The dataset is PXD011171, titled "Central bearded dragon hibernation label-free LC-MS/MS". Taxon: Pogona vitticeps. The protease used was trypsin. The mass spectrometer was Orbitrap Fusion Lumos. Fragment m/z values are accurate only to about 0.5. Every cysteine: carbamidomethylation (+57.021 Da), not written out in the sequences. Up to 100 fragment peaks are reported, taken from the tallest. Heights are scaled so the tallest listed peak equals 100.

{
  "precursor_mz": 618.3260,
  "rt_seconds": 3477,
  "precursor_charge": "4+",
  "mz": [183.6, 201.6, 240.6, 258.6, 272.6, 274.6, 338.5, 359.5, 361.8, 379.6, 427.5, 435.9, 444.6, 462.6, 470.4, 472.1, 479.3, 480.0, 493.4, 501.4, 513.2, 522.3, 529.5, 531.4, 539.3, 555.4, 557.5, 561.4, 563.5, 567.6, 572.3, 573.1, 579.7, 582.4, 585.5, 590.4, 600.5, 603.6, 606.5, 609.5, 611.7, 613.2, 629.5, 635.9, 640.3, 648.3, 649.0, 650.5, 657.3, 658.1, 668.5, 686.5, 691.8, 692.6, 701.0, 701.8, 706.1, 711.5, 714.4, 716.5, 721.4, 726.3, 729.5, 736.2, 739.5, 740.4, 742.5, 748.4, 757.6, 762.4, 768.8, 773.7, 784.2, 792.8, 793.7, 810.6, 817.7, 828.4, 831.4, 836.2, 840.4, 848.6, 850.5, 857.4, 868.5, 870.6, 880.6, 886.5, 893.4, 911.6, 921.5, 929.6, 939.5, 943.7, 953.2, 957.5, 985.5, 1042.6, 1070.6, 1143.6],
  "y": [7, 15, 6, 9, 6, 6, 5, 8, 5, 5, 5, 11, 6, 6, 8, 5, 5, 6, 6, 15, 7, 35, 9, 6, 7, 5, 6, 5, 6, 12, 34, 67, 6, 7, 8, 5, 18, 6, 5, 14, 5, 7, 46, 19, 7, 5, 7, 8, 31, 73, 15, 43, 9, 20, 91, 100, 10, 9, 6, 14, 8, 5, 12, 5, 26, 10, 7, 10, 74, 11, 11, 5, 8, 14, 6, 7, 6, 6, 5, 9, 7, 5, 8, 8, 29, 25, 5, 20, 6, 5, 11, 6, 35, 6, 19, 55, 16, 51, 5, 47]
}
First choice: EVEKVTAEALSGLTGDLAGKYYR
Certainty: 0.99
Other contenders: none close
Chemical formula: C109H176N28O37; Mass error: -0.1 ppm; Cleavages seen: 11 of 22; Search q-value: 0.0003; Organism: Pogona vitticeps; Observed mass: 2469.275 Da; Stretches of unproven order: E1-V5, T6-E8, G12-L13, L17-G19, Y21-R23
Fragment ions:
501.4  y3
870.6  y7
435.9  y7²⁺
985.5  y8
493.4  y8²⁺
1042.6  y9
1143.6  y10
657.3  y12²⁺
701.0  y13²⁺
943.7  y18²⁺
585.5  b5
886.5  b8
957.5  b9
479.3  b9²⁺
1070.6  b10
921.5  b19²⁺
868.5  b8-H2O
939.5  b9-H2O
729.5  a7
572.3  y16³⁺ or y10²⁺
668.5  b6-H2O or y5-H2O
686.5  y5 or b6
706.1  b14-H2O²⁺ or b21-H2O³⁺
739.5  b7-H2O or y6-H2O
748.4  y21³⁺ or y14-H2O²⁺
757.6  y14²⁺ or y6